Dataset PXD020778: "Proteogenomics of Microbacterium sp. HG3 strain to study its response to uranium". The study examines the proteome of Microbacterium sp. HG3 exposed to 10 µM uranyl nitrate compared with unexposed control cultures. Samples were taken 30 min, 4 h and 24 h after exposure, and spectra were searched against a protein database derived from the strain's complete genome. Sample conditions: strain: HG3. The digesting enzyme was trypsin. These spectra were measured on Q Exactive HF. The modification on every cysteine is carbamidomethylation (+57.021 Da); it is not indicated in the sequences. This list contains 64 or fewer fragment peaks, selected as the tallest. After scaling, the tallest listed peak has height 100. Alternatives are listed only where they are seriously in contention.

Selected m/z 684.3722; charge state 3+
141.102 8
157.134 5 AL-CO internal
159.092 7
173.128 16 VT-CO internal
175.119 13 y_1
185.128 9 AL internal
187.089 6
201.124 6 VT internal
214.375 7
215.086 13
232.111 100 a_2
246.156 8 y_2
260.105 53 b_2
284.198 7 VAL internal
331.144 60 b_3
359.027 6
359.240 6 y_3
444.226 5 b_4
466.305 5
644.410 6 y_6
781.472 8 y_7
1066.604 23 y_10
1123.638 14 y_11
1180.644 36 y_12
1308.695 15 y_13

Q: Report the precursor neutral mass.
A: The m/z less the proton mass (1.00728), all multiplied by 3, is 2050.095 Da.

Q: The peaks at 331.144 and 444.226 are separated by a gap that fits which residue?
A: The distance between the peaks is 113.082, which fits the residue mass of leucine or isoleucine (L/I), 113.084.

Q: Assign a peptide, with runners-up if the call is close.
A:
#1 CVALVTVQGGPTSHTAIIAR (99%)